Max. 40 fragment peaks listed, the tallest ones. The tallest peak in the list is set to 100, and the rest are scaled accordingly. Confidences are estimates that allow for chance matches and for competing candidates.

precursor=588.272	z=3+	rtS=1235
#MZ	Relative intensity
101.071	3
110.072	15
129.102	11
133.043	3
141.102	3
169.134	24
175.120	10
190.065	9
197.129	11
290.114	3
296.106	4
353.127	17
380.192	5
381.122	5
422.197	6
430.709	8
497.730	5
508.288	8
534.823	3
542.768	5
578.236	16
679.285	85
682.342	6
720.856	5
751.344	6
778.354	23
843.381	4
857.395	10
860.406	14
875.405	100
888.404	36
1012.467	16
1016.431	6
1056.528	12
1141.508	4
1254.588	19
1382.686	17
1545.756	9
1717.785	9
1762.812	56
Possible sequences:
1) (cam)-C(cam)YKLEHPVTGC(cam)GER [highly likely]
Formula: C73H115N23O24S2
Share of listed intensity explained: 86%
Bond coverage: 10 of 13
Measured neutral mass: 1761.794 Da
Stretches of unproven order: G10-E13
Peak identities: immonium H = 110.072, immonium C(cam) = 133.043, int(PV-CO) = 169.134, y1 = 175.120, a1 = 190.065, int(PV) = 197.129, a2 = 353.127, int(LEH) = 380.192, b2 = 381.122, y9-H2O(2+) = 497.730, int(KLEH) = 508.288, b8(2+) = 542.768, y5 = 578.236, y6 = 679.285, b5 = 751.344, y7 = 778.354, y8-H2O = 857.395, a6 = 860.406, y8 = 875.405, b6 = 888.404, y9 = 1012.467, y10 = 1141.508, y11 = 1254.588, y12 = 1382.686, y13 = 1545.756, prec = 1762.812

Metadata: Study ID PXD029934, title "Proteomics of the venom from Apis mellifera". The sample was taken from Apis mellifera. Conditions of this sample: material: crude venom. The sample was digested using trypsin. The instrument in this experiment was Q Exactive HF-X.